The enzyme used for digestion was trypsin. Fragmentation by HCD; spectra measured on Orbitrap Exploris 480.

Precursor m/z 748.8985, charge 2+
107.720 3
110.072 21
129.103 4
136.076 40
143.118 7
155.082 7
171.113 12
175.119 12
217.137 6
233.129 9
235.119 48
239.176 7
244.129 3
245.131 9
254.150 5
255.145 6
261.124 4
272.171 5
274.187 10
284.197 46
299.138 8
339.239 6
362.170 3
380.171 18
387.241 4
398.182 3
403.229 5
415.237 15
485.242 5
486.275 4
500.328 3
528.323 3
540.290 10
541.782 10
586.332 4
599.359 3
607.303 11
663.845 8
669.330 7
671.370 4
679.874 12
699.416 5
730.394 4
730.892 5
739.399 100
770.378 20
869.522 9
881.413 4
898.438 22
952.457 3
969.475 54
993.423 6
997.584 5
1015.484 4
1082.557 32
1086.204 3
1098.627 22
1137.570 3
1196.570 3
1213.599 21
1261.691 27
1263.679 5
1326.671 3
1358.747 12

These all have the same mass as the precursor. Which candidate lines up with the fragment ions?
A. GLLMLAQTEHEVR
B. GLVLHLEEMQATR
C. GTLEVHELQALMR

A
The b and y ion matches total 20 for A, 4 for B and 1 for C.

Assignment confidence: 99%
Assignments: 110.07 -> immonium H, 143.12 -> a2, 171.11 -> b2, 175.12 -> y1, 217.14 -> int(LM-CO), 245.13 -> int(LM), 274.19 -> y2, 284.20 -> b3, 387.24 -> a4, 403.23 -> y3, 415.24 -> b4, 485.24 -> y8++, 500.33 -> a5, 528.32 -> b5, 540.29 -> y4, 541.78 -> y9++, 599.36 -> b6, 607.30 -> y10++, 663.85 -> y11++, 669.33 -> y5, 770.38 -> y6, 881.41 -> y7-NH3, 898.44 -> y7, 952.46 -> y8-NH3, 969.48 -> y8, 1082.56 -> y9, 1196.57 -> y10-NH3, 1213.60 -> y10, 1326.67 -> y11
Probably co-isolated: HPYTQGLLNSLPR (2+), giving 235.12 -> b2, 272.17 -> y2, 398.18 -> b3, 586.33 -> y5, 699.42 -> y6, 869.52 -> y8, 997.58 -> y9, 1098.63 -> y10, 1261.69 -> y11, 1358.75 -> y12